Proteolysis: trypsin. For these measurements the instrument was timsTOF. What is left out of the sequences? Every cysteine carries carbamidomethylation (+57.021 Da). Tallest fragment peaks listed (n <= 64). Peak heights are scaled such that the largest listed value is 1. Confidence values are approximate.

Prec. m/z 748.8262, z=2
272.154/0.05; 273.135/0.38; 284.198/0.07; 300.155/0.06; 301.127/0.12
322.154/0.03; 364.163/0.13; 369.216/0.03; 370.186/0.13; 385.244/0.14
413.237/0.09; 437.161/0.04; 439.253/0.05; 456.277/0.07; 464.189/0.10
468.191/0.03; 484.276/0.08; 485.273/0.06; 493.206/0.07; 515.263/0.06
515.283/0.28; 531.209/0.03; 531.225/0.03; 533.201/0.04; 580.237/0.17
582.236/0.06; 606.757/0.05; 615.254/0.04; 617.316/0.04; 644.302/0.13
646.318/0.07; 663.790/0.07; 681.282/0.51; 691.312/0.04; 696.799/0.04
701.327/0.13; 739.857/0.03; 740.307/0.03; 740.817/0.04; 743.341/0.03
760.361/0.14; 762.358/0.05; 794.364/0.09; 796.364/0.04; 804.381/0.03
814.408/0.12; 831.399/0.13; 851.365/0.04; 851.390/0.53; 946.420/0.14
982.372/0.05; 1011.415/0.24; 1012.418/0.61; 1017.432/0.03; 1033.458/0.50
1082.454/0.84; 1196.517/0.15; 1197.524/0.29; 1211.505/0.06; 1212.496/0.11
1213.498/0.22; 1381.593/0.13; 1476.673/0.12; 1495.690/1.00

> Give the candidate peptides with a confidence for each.
NWYSDANMPAEAK, confident, 99%

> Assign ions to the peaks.
y_10 = 1033.458; a_2 = 273.135; y_5 = 515.283; y_11 = 1196.517; y_9 = 946.420; y_7 = 760.361; y_8 = 831.399; b_2 = 301.127; b_3 = 464.189; y_6 = 646.318; b_8 = 982.372; b_4-H2O = 533.201; internal YSDA = 437.161; y_7-NH3 = 743.341; precursor-NH3^2 = 740.307
Likely co-fragmented peptide: LGLEACGLTSEGCK/2 at m/z 747.85, with b_3 = 284.198; y_3 = 364.163; b_4 = 413.237; b_5 = 484.276; y_4 = 493.206; y_5 = 580.237; b_6 = 644.302; y_6 = 681.282; b_7 = 701.327; y_7 = 794.364; b_8 = 814.408; y_8 = 851.390; y_9 = 1011.415; y_10 = 1082.454; y_13 = 1381.593